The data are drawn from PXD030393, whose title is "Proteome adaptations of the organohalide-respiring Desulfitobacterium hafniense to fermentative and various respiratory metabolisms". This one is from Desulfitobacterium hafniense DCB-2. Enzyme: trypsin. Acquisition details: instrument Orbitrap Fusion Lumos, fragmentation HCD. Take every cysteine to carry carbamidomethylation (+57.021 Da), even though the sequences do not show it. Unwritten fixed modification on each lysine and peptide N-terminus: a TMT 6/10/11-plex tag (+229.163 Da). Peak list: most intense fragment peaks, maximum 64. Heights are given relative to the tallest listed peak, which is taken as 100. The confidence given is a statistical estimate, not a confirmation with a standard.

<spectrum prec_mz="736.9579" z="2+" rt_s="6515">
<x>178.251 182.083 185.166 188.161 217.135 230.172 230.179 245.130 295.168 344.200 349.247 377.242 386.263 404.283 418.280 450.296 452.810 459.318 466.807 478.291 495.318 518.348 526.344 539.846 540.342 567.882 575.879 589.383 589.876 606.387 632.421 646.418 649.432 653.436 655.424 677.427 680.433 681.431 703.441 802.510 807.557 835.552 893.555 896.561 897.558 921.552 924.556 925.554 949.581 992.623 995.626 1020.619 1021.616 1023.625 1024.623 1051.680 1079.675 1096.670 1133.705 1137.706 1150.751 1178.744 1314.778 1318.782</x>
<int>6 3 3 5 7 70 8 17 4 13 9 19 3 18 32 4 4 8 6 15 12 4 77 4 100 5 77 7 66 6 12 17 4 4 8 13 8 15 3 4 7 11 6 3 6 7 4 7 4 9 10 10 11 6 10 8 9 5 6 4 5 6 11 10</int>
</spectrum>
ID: FTKPFVIY, 0.99
Calculated mass: 1471.8845 Da; Explained intensity: 45%; Backbone bonds with an ion: 7 of 7; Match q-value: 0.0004; Cleavage: one end was not made by the enzyme
Fragment matches:
y1	182.083
intact tag	230.172
y2	295.168
internal-PFV	344.200
a1	349.247
b1	377.242
a2	450.296
b4++	466.807
b2	478.291
b5++	540.342
b6++	589.876
b7++	646.418
internal-TKPF	703.441
a3	807.557
b3	835.552
y6	995.626
a5	1051.680
b5	1079.675
y7	1096.670
a6	1150.751
b6	1178.744